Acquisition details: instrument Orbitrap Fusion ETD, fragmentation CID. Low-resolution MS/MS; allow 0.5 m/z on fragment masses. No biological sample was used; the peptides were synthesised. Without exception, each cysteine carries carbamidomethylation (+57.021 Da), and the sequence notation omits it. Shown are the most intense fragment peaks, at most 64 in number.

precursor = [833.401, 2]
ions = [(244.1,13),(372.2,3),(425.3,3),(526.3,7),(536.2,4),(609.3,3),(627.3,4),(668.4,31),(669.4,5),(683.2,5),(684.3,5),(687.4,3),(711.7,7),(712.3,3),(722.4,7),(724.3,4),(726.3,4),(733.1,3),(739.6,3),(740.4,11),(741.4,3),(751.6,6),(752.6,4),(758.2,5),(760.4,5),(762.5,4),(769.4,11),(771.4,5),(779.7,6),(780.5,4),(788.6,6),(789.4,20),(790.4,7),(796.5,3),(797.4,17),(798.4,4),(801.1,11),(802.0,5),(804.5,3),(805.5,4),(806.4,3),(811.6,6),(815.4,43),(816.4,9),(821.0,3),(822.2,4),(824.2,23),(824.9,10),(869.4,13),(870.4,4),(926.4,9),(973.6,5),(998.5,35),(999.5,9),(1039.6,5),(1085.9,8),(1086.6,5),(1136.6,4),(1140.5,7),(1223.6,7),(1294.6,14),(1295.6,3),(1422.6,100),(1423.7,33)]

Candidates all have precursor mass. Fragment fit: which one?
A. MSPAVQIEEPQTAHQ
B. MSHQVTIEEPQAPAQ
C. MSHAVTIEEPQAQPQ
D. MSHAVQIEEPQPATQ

Answer: C

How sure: 0.99
What each peak is: [(1422.6, "b13"), (998.5, "b9"), (1423.7, "b13+i"), (668.4, "y6"), (824.2, "parent-H2O^2"), (797.4, "y7"), (1294.6, "b12"), (869.4, "b8"), (244.1, "y2"), (740.4, "b7"), (926.4, "y8"), (999.5, "b9+i"), (1223.6, "b11"), (1140.5, "y10"), (526.3, "b5"), (722.4, "b7-H2O"), (1039.6, "y9"), (669.4, "y6+i"), (627.3, "b6"), (724.3, "y13^2"), (870.4, "b8+i"), (798.4, "y7+i"), (741.4, "b7+i"), (1295.6, "b12+i"), (609.3, "b6-H2O"), (372.2, "y3")]